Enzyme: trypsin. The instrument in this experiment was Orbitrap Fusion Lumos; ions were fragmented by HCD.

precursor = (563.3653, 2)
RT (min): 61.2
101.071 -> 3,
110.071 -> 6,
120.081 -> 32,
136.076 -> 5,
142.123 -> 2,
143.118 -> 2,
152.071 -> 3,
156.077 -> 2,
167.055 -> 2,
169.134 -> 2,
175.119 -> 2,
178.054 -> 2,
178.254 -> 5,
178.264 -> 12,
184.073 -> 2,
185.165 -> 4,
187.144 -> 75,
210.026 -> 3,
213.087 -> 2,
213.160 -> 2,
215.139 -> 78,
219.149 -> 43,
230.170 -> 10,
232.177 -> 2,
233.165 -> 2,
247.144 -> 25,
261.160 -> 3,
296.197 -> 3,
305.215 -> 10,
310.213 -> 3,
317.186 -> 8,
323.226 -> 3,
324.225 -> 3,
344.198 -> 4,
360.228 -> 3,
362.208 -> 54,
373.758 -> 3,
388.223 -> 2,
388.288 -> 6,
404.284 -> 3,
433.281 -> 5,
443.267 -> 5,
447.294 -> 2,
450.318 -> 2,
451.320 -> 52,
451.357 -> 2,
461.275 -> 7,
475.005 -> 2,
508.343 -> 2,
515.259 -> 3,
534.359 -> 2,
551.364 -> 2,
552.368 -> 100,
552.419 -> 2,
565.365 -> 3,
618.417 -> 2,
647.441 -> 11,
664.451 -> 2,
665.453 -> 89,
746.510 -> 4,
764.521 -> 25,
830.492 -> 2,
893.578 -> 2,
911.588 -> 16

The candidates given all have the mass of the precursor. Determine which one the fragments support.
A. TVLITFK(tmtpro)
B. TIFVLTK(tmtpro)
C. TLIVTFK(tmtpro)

B, peptide TIFVLTK(tmtpro). Matching b and y ions: 1 for A, 8 for B and 3 for C.

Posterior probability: 0.98
Marked peaks: 552.368 y2; 665.453 y3; 215.139 b2; 187.144 a2; 362.208 b3; 451.320 y1; 219.149 int(FV-28); 120.081 immonium F; 764.521 y4; 247.144 int(FV); 911.588 y5; 647.441 y3-18; 305.215 cleaved tag; 461.275 b4; 433.281 a4; 443.267 b4-18; 344.198 b3-18; 746.510 y4-18; 185.165 int(VL-28); 360.228 int(IFV); 261.160 int(IF); 373.758 y4-18(2+); 893.578 y5-18; 534.359 y2-18; 447.294 y5-18(2+); 233.165 int(IF-28); 213.160 int(VL)